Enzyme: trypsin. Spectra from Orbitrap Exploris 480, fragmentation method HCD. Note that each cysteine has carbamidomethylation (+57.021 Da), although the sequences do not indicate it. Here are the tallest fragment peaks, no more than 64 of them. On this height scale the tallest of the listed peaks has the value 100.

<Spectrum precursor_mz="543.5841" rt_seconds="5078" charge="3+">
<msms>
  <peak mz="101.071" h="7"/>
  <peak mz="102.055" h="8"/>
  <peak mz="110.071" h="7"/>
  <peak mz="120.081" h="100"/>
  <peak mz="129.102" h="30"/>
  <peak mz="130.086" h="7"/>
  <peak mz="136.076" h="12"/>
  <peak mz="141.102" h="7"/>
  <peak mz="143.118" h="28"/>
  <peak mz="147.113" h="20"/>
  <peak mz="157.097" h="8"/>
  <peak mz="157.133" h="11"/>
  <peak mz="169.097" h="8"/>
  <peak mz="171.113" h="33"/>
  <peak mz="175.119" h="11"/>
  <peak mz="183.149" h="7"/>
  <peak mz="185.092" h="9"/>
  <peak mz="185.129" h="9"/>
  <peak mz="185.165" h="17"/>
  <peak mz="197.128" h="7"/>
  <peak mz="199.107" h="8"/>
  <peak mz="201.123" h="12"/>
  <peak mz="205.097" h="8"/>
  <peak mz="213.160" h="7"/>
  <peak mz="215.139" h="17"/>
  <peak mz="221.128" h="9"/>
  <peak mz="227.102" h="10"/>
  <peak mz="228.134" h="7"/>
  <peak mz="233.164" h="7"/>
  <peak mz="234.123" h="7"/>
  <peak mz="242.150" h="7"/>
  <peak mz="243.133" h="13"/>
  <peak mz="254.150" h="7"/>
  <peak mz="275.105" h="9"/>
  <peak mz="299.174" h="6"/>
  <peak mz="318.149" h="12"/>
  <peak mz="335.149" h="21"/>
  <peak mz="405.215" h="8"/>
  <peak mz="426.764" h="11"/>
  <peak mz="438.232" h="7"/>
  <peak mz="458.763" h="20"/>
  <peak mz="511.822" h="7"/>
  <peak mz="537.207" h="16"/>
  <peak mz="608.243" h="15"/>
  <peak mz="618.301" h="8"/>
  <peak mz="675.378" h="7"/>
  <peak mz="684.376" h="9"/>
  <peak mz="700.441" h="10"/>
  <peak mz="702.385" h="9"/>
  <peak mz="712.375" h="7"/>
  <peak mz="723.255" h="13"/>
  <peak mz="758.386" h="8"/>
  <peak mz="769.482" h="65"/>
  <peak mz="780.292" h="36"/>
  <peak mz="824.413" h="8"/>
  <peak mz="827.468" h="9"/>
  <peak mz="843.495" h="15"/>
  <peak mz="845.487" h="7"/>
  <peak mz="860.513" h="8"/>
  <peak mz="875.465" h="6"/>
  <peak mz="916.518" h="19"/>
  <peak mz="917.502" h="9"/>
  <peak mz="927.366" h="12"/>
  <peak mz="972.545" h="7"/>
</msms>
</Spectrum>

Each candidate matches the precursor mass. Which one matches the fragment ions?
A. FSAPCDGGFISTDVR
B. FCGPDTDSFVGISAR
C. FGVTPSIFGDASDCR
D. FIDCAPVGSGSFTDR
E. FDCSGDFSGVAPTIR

The answer is C.

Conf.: almost certain, 99%
Fragment ions: [(120.081, "Imm-F"), (175.119, "y1"), (205.097, "b2"), (335.149, "y2"), (405.215, "b4"), (537.207, "y4"), (608.243, "y5"), (684.376, "b7-H2O"), (702.385, "b7"), (780.292, "y7"), (927.366, "y8")]